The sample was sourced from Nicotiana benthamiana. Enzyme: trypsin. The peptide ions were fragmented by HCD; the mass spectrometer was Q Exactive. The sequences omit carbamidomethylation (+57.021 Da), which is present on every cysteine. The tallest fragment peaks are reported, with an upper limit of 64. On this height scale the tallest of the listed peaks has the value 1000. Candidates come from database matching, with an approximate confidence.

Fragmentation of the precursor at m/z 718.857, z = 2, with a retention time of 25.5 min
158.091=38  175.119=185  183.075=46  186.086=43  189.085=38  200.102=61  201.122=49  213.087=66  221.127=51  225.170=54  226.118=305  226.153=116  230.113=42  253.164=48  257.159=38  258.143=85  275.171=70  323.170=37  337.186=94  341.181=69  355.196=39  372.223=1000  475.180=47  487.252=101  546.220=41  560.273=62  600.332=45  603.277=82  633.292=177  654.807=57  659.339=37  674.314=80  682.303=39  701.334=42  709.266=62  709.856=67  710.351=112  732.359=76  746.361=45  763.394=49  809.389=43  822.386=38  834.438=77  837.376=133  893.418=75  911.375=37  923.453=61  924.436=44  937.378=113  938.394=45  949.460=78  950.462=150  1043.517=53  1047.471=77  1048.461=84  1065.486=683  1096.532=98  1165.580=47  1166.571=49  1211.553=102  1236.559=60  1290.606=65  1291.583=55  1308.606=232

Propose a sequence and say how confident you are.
{"KPDFDAYIDPQK": "almost certain, 99%"}

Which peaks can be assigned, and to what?
213.09 int PD
226.12 int PQ
226.15 b2
257.16 y2-H2O
258.14 y2-NH3
275.17 y2
323.17 b3-H2O
341.18 b3
355.20 y3-NH3
372.22 y3
475.18 int PDFD
487.25 y4
546.22 int PDFDA
600.33 y5
603.28 b5
654.81 y11(2+)
674.31 b6
709.86 precursor-H2O(2+)
763.39 y6
834.44 y7
837.38 b7
949.46 y8
950.46 b8
1047.47 b9-H2O
1048.46 b9-NH3
1065.49 b9
1096.53 y9
1211.55 y10
1290.61 b11
1291.58 y11-NH3
1308.61 y11

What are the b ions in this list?
b2, b3, b5, b6, b7, b8, b9 and b11.

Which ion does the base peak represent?
The peak at m/z 372.223 comes from y3, that is, the last 3 residues (PQK), charge 1+.